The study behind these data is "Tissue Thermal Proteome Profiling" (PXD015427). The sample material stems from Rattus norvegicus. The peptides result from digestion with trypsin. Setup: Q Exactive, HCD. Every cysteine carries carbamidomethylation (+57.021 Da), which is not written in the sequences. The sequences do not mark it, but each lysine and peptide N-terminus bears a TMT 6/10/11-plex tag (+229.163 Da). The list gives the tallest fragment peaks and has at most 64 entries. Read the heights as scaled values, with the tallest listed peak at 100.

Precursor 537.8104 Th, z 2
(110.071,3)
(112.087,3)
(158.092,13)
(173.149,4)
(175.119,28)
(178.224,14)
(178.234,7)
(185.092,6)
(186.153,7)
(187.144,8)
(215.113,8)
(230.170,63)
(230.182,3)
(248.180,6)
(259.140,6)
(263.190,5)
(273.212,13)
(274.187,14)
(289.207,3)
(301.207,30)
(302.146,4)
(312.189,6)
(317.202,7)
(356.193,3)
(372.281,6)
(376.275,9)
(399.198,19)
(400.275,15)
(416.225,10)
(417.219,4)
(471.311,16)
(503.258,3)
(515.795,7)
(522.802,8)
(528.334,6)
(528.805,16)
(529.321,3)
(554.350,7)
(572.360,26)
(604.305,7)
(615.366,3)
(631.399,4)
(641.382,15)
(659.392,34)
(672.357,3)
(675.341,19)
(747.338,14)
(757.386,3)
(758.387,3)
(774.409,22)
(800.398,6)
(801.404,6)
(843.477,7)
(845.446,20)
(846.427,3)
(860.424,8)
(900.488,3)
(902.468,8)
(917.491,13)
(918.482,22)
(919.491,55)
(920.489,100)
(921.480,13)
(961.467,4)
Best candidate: AVATSPSGR (0.99)
Mods: only the fixed ones | Formula: C42[13C]4H80N13[15N]O15 | Error: +2.8 ppm | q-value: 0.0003 | Protein: Serine/threonine-protein kinase WNK3 (Wnk3, A0A1W2Q671) | Location: 136-144 | Precursor neutral mass: 1073.606 Da
Ion assignments: 230.170 cleaved tag, 659.392 b(5), 301.207 b(1), 175.119 y(1), 572.360 b(4), 774.409 y(8), 675.341 y(7), 399.198 y(4)-NH3, 528.805 parent-H2O^2, 471.311 b(3), 400.275 b(2), 641.382 b(5)-H2O, 273.212 a(1), 158.092 y(1)-NH3, 416.225 y(4), 215.113 y(2)-NH3, 554.350 b(4)-H2O, 604.305 y(6), 843.477 b(7), 372.281 a(2), 302.146 y(3)-NH3, 631.399 a(5), 503.258 y(5), 112.087 Imm-R-NH3, 757.386 y(8)-NH3